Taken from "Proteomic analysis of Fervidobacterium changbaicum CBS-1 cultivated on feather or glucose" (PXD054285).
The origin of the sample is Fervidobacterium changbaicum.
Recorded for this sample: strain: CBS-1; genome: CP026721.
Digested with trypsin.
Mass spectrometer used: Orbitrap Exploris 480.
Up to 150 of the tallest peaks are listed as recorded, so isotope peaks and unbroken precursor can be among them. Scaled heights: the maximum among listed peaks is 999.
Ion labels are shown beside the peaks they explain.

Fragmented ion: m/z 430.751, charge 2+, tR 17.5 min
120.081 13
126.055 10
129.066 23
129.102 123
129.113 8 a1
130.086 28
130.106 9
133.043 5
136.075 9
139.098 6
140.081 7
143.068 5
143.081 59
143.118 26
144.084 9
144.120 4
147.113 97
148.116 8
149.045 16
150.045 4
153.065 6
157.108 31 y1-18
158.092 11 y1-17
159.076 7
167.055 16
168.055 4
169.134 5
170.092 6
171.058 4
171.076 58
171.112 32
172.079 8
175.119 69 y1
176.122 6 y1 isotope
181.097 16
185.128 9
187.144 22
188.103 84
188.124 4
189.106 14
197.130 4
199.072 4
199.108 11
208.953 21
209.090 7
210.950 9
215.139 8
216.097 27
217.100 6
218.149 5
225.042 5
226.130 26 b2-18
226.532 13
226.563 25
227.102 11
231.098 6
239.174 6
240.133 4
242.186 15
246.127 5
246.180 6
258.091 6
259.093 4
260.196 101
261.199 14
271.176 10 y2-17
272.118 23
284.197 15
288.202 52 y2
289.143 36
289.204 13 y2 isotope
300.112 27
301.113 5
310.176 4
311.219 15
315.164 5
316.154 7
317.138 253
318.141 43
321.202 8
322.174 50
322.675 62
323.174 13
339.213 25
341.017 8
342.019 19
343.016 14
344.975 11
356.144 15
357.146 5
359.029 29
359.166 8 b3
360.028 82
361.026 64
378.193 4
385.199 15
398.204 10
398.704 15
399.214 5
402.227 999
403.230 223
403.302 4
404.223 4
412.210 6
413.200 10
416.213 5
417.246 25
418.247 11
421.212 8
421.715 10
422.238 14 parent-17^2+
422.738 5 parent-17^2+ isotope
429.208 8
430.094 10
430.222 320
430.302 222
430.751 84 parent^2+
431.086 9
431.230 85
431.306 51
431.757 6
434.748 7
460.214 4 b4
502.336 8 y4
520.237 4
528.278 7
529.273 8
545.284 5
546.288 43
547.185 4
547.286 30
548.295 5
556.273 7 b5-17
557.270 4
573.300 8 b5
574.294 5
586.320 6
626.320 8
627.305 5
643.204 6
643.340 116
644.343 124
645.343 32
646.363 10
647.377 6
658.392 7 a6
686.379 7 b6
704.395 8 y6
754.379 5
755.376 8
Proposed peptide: RSDTILR
ID confidence: 85%
Runners-up: anything else, 15%
PTMs: none; Monoisotopic mass: 859.4876 Da; Intensity explained: 8%; Bond coverage: 5 of 6; Source protein: Glycine--tRNA ligase beta subunit (glyS, A0ABX5QR21); Protein positions: 375-381; Taxon: Fervidobacterium changbaicum; Precursor neutral mass: 859.487 Da; Order not fixed by the main ion series: S2-D3